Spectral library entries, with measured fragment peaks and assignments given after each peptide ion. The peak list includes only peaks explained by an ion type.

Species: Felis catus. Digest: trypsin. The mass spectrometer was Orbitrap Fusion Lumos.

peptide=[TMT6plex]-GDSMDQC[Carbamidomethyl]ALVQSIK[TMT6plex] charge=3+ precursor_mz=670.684
230.169: 51.1 intact tag
376.275: 100.0 y1+
489.358: 41.4 y2+
576.390: 90.1 y3+
620.289: 19.8 b4+
638.369: 34.3 y9++
687.420: 16.1 y4-NH3+
704.448: 59.9 y4+
735.315: 32.1 b5+
803.515: 21.1 y5+
863.371: 17.3 b6+
1023.398: 17.1 b7+
1094.441: 37.7 b8+
1207.521: 16.0 b9+
Confidence: very high, 99%

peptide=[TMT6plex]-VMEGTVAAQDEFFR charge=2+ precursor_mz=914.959
120.080: 23.3 imm. F
171.111: 8.6 int(VA)
175.118: 26.4 y1+
230.169: 100.0 intact tag
301.242: 24.1 a1+
329.236: 48.8 b1+
460.276: 14.3 b2+
469.254: 19.8 y3+
589.320: 19.2 b3+
598.295: 65.2 y4+
747.384: 30.8 b5+
841.381: 12.2 y6+
846.451: 20.0 b6+
905.946: 13.1 precursor-H2O++
917.494: 25.8 b7+
988.531: 14.9 b8+
1231.612: 18.4 b10+
1240.589: 35.6 y11+
1369.635: 17.1 y12+
1500.661: 47.1 y13+
Confidence: very high, 99%

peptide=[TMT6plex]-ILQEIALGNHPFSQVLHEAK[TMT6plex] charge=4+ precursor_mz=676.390
110.071: 86.8 imm. H
120.080: 15.8 imm. F
230.169: 49.1 intact tag
343.252: 19.7 b1+
357.209: 46.4 y4++
376.274: 67.6 y1+
447.311: 84.2 y2+
456.337: 26.6 b2+
460.217: 17.2 int(PFSQ)
559.287: 18.6 int(PFSQV)
570.829: 14.8 y8++
576.352: 100.0 y3+
584.395: 31.5 b3+
659.886: 24.4 b10++
692.890: 70.4 y10++
816.456: 22.1 b13-H2O++
846.950: 19.4 y13++
880.481: 26.9 b14-H2O++
889.487: 35.0 b14++
897.555: 65.9 b6+
939.018: 54.4 b15++
995.561: 36.3 b16++
1010.638: 20.2 b7+
1067.659: 19.3 b8+
1140.652: 15.4 y8+
1181.699: 36.4 b9+
1318.762: 14.6 b10+
Confidence: very high, 99%

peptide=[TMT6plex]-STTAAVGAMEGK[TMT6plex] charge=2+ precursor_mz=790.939
230.170: 100.0 intact tag
317.201: 21.5 b1+
376.276: 42.0 y1+
433.296: 26.9 y2+
519.297: 24.3 b3+
562.338: 41.2 y3+
590.332: 32.8 b4+
661.369: 51.9 b5+
760.433: 32.8 b6+
781.933: 32.8 precursor-H2O++
821.437: 63.9 y6+
920.506: 25.4 y7+
991.544: 27.7 y8+
Confidence: very high, 99%

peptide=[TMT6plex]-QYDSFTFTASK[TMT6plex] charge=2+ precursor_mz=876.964
120.080: 13.8 imm. F
230.169: 100.0 intact tag
330.232: 18.5 a1+
358.228: 41.0 b1+
376.274: 34.1 y1+
463.305: 31.9 y2+
521.292: 14.6 b2+
534.343: 16.8 y3+
635.393: 17.6 y4+
636.316: 66.4 b3+
723.352: 14.6 b4+
782.456: 22.5 y5+
842.420: 18.1 a5+
867.957: 26.1 precursor-H2O++
868.447: 10.6 precursor-NH3++
870.415: 23.0 b5+
883.502: 20.7 y6+
971.460: 20.8 b6+
1117.602: 40.7 y8+
1232.625: 15.4 y9+
Confidence: very high, 99%